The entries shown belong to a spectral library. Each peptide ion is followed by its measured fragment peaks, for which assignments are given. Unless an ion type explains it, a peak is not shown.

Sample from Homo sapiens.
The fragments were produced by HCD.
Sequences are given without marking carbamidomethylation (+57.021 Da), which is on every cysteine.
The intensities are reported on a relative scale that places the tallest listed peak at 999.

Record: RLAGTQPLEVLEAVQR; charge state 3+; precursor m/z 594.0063
101.0704 27 Imm-Q
102.0546 50 Imm-E
129.0650 24 internal-AG
175.1180 45 y1
183.1484 134 internal-PL-CO
211.1436 83 internal-PL
215.1392 31 internal-LE-CO
241.1469 16 b5-H2O²⁺
243.1337 40 internal-LE
286.1520 20 y2-NH3
303.1770 44 y2
305.1755 127 b6-H2O²⁺
314.1822 73 b6²⁺
340.1848 187 internal-PLE
358.2055 31 y6²⁺
362.7076 163 b7²⁺
398.2503 23 b4
402.2446 89 y3
419.2487 74 b8²⁺
439.2560 35 internal-PLEV
473.2820 244 y4
481.2852 75 b5-H2O
483.7708 111 b9²⁺
499.2979 79 b5
533.3073 35 b10²⁺
577.3322 57 y10²⁺
584.3178 20 y5-H2O
599.3605 97 a6
602.3234 530 y5
627.3552 999 b6
697.3959 15 y6-H2O
715.4073 516 y6
809.4913 32 a8
814.4743 352 y7
820.4620 23 b8-NH3
837.4931 100 b8
925.5076 46 y8-H2O
926.4984 21 y8-NH3
943.5165 527 y8
949.5053 27 b9-NH3
966.5316 324 b9
1037.6027 28 a10
1056.6036 72 y9
1065.5967 130 b10
1153.6503 100 y10
Probability correct: 0.99